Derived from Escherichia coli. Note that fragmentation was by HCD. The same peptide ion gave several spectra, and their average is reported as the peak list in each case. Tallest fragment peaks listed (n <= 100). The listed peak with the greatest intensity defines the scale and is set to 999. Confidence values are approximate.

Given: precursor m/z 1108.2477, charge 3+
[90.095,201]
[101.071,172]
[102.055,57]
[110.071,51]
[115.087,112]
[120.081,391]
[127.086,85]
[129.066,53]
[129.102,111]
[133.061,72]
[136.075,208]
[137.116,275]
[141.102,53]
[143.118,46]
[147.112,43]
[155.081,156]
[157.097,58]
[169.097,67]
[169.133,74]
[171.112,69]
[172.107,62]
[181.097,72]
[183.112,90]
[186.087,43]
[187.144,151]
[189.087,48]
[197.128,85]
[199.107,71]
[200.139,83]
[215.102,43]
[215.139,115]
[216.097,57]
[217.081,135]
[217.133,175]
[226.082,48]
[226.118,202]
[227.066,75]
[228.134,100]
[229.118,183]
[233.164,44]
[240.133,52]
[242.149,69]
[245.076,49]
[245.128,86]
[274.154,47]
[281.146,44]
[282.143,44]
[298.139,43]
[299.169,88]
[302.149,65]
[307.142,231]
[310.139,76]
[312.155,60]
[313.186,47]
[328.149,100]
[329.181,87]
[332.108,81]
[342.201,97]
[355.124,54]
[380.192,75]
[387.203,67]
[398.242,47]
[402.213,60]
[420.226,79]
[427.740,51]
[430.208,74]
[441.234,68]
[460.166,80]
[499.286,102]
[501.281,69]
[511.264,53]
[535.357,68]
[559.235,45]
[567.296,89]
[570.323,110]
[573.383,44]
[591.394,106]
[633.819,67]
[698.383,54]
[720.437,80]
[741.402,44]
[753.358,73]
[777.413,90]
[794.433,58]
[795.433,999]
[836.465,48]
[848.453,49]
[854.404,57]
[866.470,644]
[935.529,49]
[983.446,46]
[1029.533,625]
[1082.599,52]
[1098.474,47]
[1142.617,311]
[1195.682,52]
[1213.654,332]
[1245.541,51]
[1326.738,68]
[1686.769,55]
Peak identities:
imm Q 101.07
imm E 102.06
imm F 120.08
imm Y 136.08
int(AP-CO) 141.10
int(AP) 169.10
int(SE-CO) 189.09
int(QV-CO) 200.14
int(VD) 215.10
int(NT) 216.10
int(SE) 217.08
int(PQ) 226.12
int(ED-H2O) 227.07
int(QV) 228.13
b2 229.12
int(QL) 242.15
int(ED) 245.08
y2-NH3 282.14
y2 299.17
int(QLA) 313.19
int(SED) 332.11
b3 342.20
y3 398.24
int(SEDQ) 460.17
y4 499.29
y5 570.32
b5-H2O 573.38
b5 591.39
y6 698.38
b6 720.44
y7 795.43
y8-H2O 848.45
y8 866.47
b8 935.53
y9 1029.53
b9 1082.60
y10 1142.62
b10 1195.68
y11 1213.65
y12 1326.74
Proposed peptides:
1. DLIK(+8.01)IENTFLSEDQVDQLALYAPQATVNR(+10.01) (99%)
Chemical formula: C134[13C]12H234N32[15N]6O49
Bonds covered: 18 of 28
From protein: Aspartate carbamoyltransferase regulatory chain (pyrI, P0A7F3)
Residues: 57-85